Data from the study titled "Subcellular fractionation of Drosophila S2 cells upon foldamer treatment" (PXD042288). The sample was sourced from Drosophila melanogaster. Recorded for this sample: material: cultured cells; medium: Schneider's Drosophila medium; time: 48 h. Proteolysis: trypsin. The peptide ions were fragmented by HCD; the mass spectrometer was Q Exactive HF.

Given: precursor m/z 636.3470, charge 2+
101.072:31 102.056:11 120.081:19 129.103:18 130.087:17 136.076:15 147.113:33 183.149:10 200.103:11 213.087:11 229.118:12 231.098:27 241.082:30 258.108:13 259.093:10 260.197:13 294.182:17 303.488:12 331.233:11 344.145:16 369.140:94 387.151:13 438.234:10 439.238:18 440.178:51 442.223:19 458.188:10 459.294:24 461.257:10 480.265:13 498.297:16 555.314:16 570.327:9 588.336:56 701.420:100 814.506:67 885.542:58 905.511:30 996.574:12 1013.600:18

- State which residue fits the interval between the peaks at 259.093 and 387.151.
  The gap is 128.058, which matches glutamine (Q), residue mass 128.059.

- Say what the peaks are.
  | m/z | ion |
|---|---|
| 101.07 | Imm-Q |
| 102.06 | a1 |
| 129.10 | y1-H2O |
| 130.09 | y1-NH3 |
| 147.11 | y1 |
| 200.10 | QA internal |
| 231.10 | a2 |
| 241.08 | b2-H2O |
| 258.11 | EQ internal |
| 259.09 | b2 |
| 260.20 | y2 |
| 331.23 | y3 |
| 369.14 | b3-H2O |
| 387.15 | b3 |
| 440.18 | b4-H2O |
| 458.19 | b4 |
| 459.29 | y4 |
| 498.30 | y9-H2O^2+ |
| 570.33 | y5-H2O |
| 588.34 | y5 |
| 701.42 | y6 |
| 814.51 | y7 |
| 885.54 | y8 |
| 996.57 | y9-NH3 |
| 1013.60 | y9 |

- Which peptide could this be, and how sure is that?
  EEQALLEQAIK
Est. probability: 99%

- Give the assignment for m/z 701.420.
  The peak at m/z 701.420 is the ion y6, which here means the last 6 residues (LEQAIK), charge 1+.

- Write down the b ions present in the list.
  b2, b3 and b4.